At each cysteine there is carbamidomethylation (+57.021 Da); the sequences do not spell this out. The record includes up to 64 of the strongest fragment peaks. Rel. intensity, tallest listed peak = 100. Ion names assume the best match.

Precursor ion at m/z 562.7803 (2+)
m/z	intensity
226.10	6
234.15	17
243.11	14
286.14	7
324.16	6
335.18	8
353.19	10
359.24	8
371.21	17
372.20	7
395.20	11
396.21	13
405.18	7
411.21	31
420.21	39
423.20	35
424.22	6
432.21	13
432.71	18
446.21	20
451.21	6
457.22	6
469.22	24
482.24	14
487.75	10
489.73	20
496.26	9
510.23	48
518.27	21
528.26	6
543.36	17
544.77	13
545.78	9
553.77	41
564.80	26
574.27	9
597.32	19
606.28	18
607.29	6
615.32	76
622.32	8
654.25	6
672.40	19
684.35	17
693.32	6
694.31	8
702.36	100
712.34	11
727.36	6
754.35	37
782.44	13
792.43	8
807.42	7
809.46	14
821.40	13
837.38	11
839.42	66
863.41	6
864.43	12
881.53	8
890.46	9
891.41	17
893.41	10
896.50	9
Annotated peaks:
234.15  y2
371.21  y3
518.27  y4
615.32  y5
702.36  y6
839.42  y7
420.21  y7++
286.14  b3
423.20  b4
510.23  b5
607.29  b6
754.35  b7
891.41  b8
446.21  b8++
489.73  b9++
353.19  y3-H2O
597.32  y5-H2O
684.35  y6-H2O
821.40  y7-H2O
411.21  y7-H2O++
496.26  y9-H2O++
405.18  b4-H2O
395.20  a4
482.24  a5
553.77  prec-H2O++
469.22  int HSPF
Best hit: DGIHSPFHSK (0.99)
PTMs: none | Bond coverage: 7 of 9 | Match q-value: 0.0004 | Measured neutral mass: 1123.546 Da | Residues whose order the peaks leave open: D1-I3

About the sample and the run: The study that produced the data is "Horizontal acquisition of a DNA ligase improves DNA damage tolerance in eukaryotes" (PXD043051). The sample was obtained from Adineta vaga. Recorded for this sample: material: whole animal soluble protein extract. Digestion enzyme: trypsin. Measurements were performed with timsTOF Pro as the instrument.